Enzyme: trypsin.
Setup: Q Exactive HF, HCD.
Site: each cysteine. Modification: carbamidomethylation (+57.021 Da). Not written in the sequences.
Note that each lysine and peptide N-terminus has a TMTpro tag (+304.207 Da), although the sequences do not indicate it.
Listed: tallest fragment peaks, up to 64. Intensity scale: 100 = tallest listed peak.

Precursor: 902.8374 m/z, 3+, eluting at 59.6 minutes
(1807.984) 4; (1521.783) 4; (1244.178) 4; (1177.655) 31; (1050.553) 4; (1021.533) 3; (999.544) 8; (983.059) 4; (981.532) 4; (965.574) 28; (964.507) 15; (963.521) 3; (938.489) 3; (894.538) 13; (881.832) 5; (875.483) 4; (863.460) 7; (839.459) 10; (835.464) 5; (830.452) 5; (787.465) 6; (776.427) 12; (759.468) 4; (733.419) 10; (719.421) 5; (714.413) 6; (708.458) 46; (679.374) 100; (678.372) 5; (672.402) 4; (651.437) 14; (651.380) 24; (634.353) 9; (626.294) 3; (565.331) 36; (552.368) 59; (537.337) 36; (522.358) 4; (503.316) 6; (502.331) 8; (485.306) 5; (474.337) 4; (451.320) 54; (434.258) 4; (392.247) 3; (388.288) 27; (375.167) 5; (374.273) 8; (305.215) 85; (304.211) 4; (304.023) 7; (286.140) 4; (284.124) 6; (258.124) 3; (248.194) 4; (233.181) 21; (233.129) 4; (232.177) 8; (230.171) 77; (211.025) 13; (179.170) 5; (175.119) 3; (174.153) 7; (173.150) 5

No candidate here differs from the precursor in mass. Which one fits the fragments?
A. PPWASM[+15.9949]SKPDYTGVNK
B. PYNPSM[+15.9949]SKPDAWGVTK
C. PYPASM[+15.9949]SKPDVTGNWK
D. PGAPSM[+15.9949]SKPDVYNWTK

B
Matches (b and y ions) = 1 for A, 11 for B, 3 for C and 3 for D.

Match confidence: 90%
Ions assigned: int. AW = 258.124, int. PDA = 284.124, tag ion = 305.215, a1 = 374.273, int. YNP = 375.167, y1 = 451.320, a2 = 537.337, y2 = 552.368, b2 = 565.331, int. PDAWGV = 626.294, a3 = 651.380, y3 = 651.437, b3 = 679.374, y4 = 708.458, b4 = 776.427, a5 = 835.464, b5 = 863.460, y5 = 894.538, y6 = 965.574, y8 = 1177.655